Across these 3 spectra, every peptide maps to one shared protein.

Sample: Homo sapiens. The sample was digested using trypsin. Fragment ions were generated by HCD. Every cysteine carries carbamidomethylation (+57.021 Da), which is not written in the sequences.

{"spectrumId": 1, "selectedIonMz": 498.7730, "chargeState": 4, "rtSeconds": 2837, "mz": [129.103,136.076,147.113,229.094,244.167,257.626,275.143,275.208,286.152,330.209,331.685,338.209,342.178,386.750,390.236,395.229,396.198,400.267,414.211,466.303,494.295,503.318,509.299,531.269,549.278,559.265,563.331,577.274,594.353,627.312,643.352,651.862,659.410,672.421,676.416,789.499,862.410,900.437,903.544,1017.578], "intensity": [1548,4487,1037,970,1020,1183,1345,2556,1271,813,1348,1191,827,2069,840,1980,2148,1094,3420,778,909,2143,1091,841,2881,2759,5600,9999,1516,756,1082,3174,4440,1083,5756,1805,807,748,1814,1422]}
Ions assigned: y1 = 147.113, y2 = 244.167, y3 = 400.267, y4 = 563.331, y5 = 676.416, y6 = 789.499, y7 = 903.544, y8 = 1017.578, y8^2 = 509.299, y10^2 = 594.353, y11^2 = 651.862, b2 = 286.152, b3 = 414.211, b4 = 577.274, b7 = 862.410, y1-H2O = 129.103, y11-NH3^2 = 643.352, b3-H2O = 396.198, b4-H2O = 559.265, a4 = 549.278, internal-NN = 229.094, internal-LNN = 342.178, imm. Y = 136.076
Call: ERQYIDGLNNLIYRPK
Certainty: confident

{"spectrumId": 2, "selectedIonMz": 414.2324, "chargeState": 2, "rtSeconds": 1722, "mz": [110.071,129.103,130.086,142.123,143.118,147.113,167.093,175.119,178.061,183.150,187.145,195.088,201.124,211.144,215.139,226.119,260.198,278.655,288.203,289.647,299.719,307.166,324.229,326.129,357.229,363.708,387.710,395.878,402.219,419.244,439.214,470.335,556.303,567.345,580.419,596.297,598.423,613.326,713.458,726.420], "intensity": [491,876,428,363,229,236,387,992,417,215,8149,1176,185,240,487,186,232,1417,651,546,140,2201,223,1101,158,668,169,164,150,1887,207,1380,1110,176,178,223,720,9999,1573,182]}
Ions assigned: y1 = 175.119, y2 = 288.203, y3 = 419.244, y4 = 556.303, y4^2 = 278.655, y5 = 613.326, y5^2 = 307.166, y6^2 = 363.708, b2 = 215.139, y3-NH3 = 402.219, y5-NH3 = 596.297, a2 = 187.145, internal-GH-CO = 167.093, internal-GH = 195.088, internal-GHM = 326.129, internal-IGHM = 439.214, imm. H = 110.071
Call: TIGHMIR
Certainty: confident

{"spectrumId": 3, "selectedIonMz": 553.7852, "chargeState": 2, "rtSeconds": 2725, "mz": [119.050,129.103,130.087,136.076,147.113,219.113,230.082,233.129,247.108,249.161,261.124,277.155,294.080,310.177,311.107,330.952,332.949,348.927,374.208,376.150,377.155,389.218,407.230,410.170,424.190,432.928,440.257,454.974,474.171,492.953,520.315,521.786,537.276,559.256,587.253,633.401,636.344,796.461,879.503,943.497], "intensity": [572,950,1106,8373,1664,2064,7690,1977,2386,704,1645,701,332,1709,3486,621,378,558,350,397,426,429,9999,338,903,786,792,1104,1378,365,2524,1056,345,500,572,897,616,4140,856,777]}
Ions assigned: y1 = 147.113, y2 = 310.177, y3 = 407.230, y4 = 520.315, y5 = 633.401, y6 = 796.461, y7 = 943.497, b2 = 311.107, b3 = 474.171, b4 = 587.253, y1-H2O = 129.103, y1-NH3 = 130.087, y3-H2O = 389.218, y7-CH4SO = 879.503, b2-CH4SO = 247.108, b3-CH4SO = 410.170, b5-CH4SO = 636.344, a4 = 559.256, p-CH4SO^2 = 521.786, internal-PY-CO = 233.129, internal-YI-CO = 249.161, internal-PY = 261.124, internal-YI = 277.155, internal-LPY = 374.208, internal-M[+15.9949]YI = 424.190, internal-M[+15.9949]YIL = 537.276, imm. Y = 136.076
Call: YM[+15.9949]YILPYK
Certainty: confident

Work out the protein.
Beta-1,4-galactosyltransferase 6 (B4GALT6, Q9UBX8).

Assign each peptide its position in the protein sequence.
TIGHMIR (59-65), YMYILPYK (256-263), ERQYIDGLNNLIYRPK (343-358).

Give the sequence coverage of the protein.
In residues: 31 of 382, or 8%.